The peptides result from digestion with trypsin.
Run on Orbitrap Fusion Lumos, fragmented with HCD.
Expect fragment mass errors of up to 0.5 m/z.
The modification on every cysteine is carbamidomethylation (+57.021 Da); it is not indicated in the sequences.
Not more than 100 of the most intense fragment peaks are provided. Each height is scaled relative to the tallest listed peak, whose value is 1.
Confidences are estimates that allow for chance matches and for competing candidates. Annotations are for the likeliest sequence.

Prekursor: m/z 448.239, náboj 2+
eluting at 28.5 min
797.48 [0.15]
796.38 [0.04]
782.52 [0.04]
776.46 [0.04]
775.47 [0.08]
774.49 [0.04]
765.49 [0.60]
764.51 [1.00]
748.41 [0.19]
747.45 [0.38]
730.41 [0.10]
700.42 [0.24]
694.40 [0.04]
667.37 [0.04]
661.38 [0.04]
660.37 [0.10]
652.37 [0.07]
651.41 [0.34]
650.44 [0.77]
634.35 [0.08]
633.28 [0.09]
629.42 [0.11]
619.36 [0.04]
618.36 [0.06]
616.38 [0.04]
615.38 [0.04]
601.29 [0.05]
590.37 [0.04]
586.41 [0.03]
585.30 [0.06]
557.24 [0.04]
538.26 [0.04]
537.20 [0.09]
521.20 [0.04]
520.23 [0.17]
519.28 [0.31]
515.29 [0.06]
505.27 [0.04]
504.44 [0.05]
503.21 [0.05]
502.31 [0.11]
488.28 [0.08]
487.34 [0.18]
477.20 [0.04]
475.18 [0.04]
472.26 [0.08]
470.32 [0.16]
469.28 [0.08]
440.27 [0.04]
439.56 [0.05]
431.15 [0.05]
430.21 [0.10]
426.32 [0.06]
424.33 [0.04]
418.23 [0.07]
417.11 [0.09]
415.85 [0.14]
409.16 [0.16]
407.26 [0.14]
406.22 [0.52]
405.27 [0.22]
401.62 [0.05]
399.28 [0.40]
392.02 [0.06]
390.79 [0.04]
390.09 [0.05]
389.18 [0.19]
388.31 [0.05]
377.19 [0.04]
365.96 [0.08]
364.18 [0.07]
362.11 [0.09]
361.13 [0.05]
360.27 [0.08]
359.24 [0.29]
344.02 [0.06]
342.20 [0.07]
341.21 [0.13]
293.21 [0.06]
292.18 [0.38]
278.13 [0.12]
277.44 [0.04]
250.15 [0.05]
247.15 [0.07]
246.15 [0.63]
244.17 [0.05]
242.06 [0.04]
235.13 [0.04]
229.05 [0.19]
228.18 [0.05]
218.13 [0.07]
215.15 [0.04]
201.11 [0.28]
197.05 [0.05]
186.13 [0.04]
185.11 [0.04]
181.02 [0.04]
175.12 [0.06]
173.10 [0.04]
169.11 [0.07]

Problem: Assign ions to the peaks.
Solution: y3 (359.24) | y4 (487.34) | y5 (650.44) | y6 (764.51) | b3 (409.16) | b4 (537.20) | y3-H2O (341.21) | y4-NH3 (470.32) | y6-NH3 (747.45) | b2-NH3 (229.05) | b4-H2O (519.28) | b5-NH3 (633.28) | a2 (218.13) | b2 or y2 (246.15) | y3 isotope (360.27) | b4 isotope (538.26) | y5 isotope (651.41) | y6-NH3 isotope (748.41) | y6 isotope (765.49)

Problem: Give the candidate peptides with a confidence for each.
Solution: MNYQIVK - highly likely

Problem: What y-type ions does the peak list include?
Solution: y3, y4, y5 and y6.

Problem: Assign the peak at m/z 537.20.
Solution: Ion: b4. m/z: 537.20. Corresponds to the first 4 residues (MNYQ), charge 1+.

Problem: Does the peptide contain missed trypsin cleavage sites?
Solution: There are none.

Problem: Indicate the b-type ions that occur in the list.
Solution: b3 and b4.